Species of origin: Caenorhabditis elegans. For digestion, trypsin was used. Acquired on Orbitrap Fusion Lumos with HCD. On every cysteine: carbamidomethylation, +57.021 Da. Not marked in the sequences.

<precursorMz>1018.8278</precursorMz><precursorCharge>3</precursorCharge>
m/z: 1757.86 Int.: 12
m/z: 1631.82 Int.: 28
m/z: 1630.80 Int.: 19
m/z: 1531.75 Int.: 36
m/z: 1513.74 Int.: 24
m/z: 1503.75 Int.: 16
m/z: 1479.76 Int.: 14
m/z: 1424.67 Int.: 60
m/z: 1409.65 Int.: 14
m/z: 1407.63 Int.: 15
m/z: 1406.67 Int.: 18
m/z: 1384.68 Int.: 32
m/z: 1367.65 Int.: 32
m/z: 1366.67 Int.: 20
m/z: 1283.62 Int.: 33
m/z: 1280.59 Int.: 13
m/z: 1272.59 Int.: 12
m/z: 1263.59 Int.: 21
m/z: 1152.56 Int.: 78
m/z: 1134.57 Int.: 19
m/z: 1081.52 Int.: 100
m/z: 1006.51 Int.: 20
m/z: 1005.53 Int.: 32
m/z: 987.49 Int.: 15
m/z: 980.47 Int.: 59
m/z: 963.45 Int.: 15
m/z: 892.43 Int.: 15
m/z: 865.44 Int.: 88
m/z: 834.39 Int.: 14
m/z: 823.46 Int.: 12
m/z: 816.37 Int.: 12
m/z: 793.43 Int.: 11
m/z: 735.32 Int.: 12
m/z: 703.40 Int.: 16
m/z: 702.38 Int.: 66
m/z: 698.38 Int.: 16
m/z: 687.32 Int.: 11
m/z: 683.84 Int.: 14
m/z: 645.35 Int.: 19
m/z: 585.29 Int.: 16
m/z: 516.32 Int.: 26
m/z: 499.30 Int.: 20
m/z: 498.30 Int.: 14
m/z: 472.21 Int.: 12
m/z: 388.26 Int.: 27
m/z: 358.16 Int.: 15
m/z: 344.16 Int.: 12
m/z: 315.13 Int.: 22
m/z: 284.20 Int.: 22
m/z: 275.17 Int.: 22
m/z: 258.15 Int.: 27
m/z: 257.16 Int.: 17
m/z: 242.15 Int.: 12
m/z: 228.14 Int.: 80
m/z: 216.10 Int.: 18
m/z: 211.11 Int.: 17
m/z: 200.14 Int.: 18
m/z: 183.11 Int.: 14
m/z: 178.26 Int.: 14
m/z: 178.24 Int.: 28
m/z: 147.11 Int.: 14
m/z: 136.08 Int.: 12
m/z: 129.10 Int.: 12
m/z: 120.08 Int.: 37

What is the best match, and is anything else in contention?
LNLDEIVAHYDTFVGSQATDYGEQLQK
Chance of being right: 99%

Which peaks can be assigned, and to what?
120.08: imm(F)
129.10: y1-H2O
136.08: imm(Y)
147.11: y1
200.14: a2
211.11: b2-NH3
216.10: internal SQ
228.14: b2
242.15: internal QL
258.15: y2-NH3
275.17: y2
284.20: internal IVA
315.13: internal GEQ
344.16: internal GSQA
358.16: internal LDE
388.26: y3
472.21: internal NLDE
498.30: y4-H2O
499.30: y4-NH3
516.32: y4
585.29: b5
645.35: y5
683.84: b12-H2O^2
698.38: b6
702.38: y6
865.44: y7
963.45: y8-NH3
980.47: y8
987.49: b18^2
1005.53: b9
1081.52: y9
1152.56: y10
1263.59: y11-NH3
1280.59: y11
1283.62: b11
1366.67: b12-H2O
1367.65: y12
1384.68: b12
1406.67: y13-H2O
1407.63: y13-NH3
1424.67: y13
1503.75: a13
1513.74: b13-H2O
1531.75: b13
1630.80: b14
1631.82: b14 iso1
1757.86: b16-NH3

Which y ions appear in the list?
y1, y2, y3, y4, y5, y6, y7, y8, y9, y10, y11, y12 and y13.

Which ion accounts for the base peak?
The annotation at m/z 1081.52 is y9, which stands for the last 9 residues (TDYGEQLQK), charge 1+.